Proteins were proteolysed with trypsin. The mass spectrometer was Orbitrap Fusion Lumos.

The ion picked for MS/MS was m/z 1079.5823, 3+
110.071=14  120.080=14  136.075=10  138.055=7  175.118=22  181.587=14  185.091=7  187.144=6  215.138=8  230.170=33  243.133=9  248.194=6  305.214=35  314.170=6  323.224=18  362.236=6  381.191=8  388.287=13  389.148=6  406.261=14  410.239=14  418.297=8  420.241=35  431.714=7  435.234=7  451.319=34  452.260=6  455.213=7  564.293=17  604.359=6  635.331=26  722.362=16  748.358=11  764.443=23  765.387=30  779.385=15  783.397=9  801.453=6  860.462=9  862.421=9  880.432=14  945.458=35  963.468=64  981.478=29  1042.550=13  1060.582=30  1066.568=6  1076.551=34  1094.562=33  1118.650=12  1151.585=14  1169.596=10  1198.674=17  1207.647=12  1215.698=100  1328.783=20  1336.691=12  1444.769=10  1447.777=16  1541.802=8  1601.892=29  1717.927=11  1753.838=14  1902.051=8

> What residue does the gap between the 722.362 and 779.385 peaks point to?
The distance between the peaks is 57.023, which fits the residue mass of glycine (G), 57.021.

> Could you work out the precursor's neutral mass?
3235.725 Da. Working: subtract the proton mass 1.00728 from the m/z, then multiply by 3.

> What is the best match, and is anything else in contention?
[+304.2071]-DGSASGTTLLEALDC[+57.0215]ILPPTRPTDK[+304.2071] (almost certain)

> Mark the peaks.
| m/z | ion |
|---|---|
| 187.144 | int TL-CO |
| 215.138 | int TL |
| 243.133 | int LE |
| 305.214 | tag ion |
| 314.170 | int LEA |
| 389.148 | int LDC[+57.0215] |
| 420.241 | b1 |
| 451.319 | y1 |
| 452.260 | y5-NH3^2 |
| 564.293 | b3 |
| 635.331 | b4 |
| 722.362 | b5 |
| 764.443 | y4 |
| 779.385 | b6 |
| 801.453 | y11^2 |
| 862.421 | b7-H2O |
| 880.432 | b7 |
| 963.468 | b8-H2O |
| 981.478 | b8 |
| 1066.568 | a9 |
| 1076.551 | b9-H2O |
| 1094.562 | b9 |
| 1118.650 | y7 |
| 1198.674 | y8-NH3 |
| 1207.647 | b10 |
| 1215.698 | y8 |
| 1328.783 | y9 |
| 1336.691 | b11 |
| 1601.892 | y11 |

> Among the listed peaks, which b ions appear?
b1, b3, b4, b5, b6, b7, b8, b9, b10 and b11.

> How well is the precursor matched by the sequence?
m/z (calc) = 1079.5825; error = -0.1 ppm.